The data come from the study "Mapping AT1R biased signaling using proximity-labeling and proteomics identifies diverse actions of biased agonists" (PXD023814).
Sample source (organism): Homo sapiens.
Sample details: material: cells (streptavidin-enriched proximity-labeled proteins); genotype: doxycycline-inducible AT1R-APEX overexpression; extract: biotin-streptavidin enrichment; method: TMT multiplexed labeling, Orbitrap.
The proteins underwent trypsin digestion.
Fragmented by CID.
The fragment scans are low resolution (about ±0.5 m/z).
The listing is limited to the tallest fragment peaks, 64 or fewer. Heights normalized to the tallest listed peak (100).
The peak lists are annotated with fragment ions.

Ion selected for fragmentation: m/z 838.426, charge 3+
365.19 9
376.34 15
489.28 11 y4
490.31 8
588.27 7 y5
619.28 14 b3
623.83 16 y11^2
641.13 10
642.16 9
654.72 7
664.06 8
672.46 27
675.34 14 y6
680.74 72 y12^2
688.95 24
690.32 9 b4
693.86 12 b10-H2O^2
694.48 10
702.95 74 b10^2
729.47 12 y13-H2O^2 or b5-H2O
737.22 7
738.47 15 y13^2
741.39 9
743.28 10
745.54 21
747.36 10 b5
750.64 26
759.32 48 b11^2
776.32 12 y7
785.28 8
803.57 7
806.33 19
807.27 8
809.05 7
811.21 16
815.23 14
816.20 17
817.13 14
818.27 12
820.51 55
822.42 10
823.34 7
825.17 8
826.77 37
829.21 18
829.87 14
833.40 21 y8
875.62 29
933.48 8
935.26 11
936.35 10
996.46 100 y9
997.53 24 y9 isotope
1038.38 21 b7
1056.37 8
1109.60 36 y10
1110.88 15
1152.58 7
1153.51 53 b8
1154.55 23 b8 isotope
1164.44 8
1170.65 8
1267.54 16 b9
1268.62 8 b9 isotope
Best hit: (tmt)-FIEAGQYN(deam)NHLYGTSVQSVR
Chance of being right: 85%
Next best: (tmt)-FIEAGQYNN(deam)HLYGTSVQSVR (prob. 15%)
The doubt is over which residue is modified.
Modifications: a TMT 6/10/11-plex tag on the N-terminus and deamidation on N8
Molecular formula: C109[13C]4H170N29[15N]O35
Share of listed intensity explained: 52%
Cleavages seen: 13 of 19
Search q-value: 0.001
Protein match: Disks large homolog 1 (DLG1, Q12959)
Position in protein: 778-797
Species: Homo sapiens